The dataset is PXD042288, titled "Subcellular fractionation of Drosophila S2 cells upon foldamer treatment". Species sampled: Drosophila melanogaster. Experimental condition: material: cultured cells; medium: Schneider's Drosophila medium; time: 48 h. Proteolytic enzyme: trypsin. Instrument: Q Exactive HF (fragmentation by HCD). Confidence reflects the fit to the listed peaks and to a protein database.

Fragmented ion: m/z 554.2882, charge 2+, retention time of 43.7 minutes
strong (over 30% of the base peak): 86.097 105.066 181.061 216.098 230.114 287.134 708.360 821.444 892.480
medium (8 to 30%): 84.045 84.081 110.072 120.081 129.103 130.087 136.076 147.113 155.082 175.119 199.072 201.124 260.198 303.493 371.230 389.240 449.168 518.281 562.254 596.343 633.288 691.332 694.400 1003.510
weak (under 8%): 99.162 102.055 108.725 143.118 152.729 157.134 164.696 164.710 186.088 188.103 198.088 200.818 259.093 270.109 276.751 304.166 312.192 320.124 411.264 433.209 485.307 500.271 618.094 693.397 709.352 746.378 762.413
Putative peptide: SQALW(kyn)EEIK
Reliability: fairly confident
Alternative assignments: n/a
PTMs: oxidation to kynurenine on W5 | Formula: C49H78N12O17 | Calculated monoisotopic mass: 1106.5608 Da | Share of listed intensity explained: 61% | Bond coverage: 7 of 8 | Protein: Exportin-2 (Cse1, Q9XZU1) | Protein positions: 169-177 | Taxon: Drosophila melanogaster | Precursor neutral mass: 1106.562 Da | Order taken from the database: S1-Q2
Peak annotations:
mz,ion
84.045,immonium E-H2O
84.081,immonium K-NH3
86.097,immonium L/I
102.055,immonium E
129.103,y1-H2O
130.087,y1-NH3
147.113,y1
188.103,a2
198.088,b2-H2O
199.072,b2-NH3
216.098,b2
259.093,int. EE
260.198,y2
270.109,b3-NH3
287.134,b3
304.166,int. LW(kyn)
320.124,int. W(kyn)E
371.230,y3-H2O
389.240,y3
433.209,int. LW(kyn)E
449.168,int. W(kyn)EE
500.271,y4-H2O
518.281,y4
562.254,int. LW(kyn)EE
691.332,y5-NH3
708.360,y5
821.444,y6
892.480,y7
1003.510,y8-NH3